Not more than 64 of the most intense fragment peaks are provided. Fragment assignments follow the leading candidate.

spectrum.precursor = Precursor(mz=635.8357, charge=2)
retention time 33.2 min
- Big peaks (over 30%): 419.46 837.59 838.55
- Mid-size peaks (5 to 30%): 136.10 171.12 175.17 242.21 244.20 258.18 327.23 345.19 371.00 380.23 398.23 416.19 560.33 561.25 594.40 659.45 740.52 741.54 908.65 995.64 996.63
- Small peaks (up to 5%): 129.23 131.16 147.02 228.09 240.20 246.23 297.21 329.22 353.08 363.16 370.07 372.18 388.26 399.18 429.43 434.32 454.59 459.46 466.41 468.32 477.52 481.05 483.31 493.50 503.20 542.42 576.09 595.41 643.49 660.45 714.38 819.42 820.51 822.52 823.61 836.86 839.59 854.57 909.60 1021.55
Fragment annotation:
- y2, 244.20
- y4, 429.43
- y5, 542.42
- y6, 643.49
- y7, 740.52
- y8, 837.59
- y8++, 419.46
- y9, 908.65
- y10, 995.64
- b2, 175.17
- b4, 363.16
- b5, 434.32
- y1-H2O, 129.23
- y8-NH3, 820.51
- b3-H2O, 258.18
- b4-H2O, 345.19
- b5-H2O, 416.19
- y7 13C, 741.54
- y8 13C, 838.55
- y9 13C, 909.60
- y10 13C, 996.63
Putative peptide: SSTSAPPTLGQPK
Estimated confidence: firm
PTMs: none | Molecular formula: C54H91N15O20 | Monoisotopic mass: 1269.6565 Da | Precursor mass error: +0.3 ppm | Backbone bonds with an ion: 9 of 12 | From protein: Ankyrin repeat and KH domain-containing protein 1 (ANKHD1, Q8IWZ3) | Residues: 2342-2354 | Taxon: Homo sapiens | Precursor neutral mass: 1269.657 Da | Specificity: one end was not made by the enzyme

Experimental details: The sample analysed here came from Homo sapiens. Recorded for this sample: strain: HEK-293T/17; material: cells, whole-cell extract; extract: streptavidin affinity purification, on-bead tryptic digest. Digest: trypsin. Spectra from Orbitrap Fusion, fragmentation method HCD. Fragment masses are of low resolution, good to about 0.5 m/z.